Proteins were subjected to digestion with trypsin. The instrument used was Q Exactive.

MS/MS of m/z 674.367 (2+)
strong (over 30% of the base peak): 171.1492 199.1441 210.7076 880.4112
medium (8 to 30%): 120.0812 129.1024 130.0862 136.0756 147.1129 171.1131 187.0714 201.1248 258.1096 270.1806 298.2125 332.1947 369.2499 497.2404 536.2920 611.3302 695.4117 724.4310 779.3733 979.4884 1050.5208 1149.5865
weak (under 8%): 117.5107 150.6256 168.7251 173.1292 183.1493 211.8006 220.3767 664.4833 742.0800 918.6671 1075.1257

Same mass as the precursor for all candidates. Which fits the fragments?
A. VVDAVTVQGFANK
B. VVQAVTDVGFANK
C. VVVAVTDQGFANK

C fits best. Ion matches (b and y): 5 for A, 5 for B and 11 for C.

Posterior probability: 0.99
Ions assigned: [(120.08, "immonium F"), (129.10, "y1-H2O"), (130.09, "y1-NH3"), (147.11, "y1"), (171.11, "VA internal"), (171.15, "a2"), (173.13, "VT-CO internal"), (199.14, "b2"), (201.12, "VT internal"), (270.18, "VVA internal"), (298.21, "b3"), (332.19, "y3"), (369.25, "b4"), (536.29, "y5"), (779.37, "y7"), (880.41, "y8"), (979.49, "y9"), (1050.52, "y10"), (1149.59, "y11")]